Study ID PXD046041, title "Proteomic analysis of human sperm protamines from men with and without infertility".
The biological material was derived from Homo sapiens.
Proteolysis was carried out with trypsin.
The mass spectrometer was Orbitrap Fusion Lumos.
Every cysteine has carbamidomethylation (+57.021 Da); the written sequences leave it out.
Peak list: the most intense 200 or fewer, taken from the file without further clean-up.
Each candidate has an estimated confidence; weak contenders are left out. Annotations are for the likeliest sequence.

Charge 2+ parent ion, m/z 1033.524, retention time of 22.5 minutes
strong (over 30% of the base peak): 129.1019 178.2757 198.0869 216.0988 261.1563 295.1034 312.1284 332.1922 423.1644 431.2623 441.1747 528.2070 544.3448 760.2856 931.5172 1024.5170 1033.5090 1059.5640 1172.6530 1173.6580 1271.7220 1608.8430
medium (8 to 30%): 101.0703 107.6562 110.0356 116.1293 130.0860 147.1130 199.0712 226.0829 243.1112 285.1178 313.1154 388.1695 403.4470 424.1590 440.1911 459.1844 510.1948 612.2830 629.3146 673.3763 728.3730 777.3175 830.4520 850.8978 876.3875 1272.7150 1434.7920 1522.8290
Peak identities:
ion	m/z
y1 +K	147.1130
y2 +N	261.1563
y7	830.4520
y8 +T	931.5172
y9 +Q	1059.5640
y10 +L	1172.6530
y11 +V	1271.7220
y12 +Y	1434.7920
y14 +SS	1608.8430
b3 +QGG	243.1112
y1-18	129.1019
y1-17	130.0860
b3-17	226.0829
b4-18	312.1284
b4-17	313.1154
b5-18	440.1911
b5-17	441.1747
b6-17	528.2070
b8-18	777.3175
b9-18	876.3875
a1	101.0703
p-18^2+	1024.5170
int(SQ-18)	198.0869
int(SQ)	216.0988
y10 13C	1173.6580
y11 13C	1272.7150
Best match: QGGSQSSYVLQTEELVVNK, 0.99
Calculated monoisotopic mass: 2065.0328 Da
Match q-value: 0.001
Protein match: Semenogelin-2 (SEMG2, Q02383)
Protein's organism: Homo sapiens
Measured neutral mass: 2065.033 Da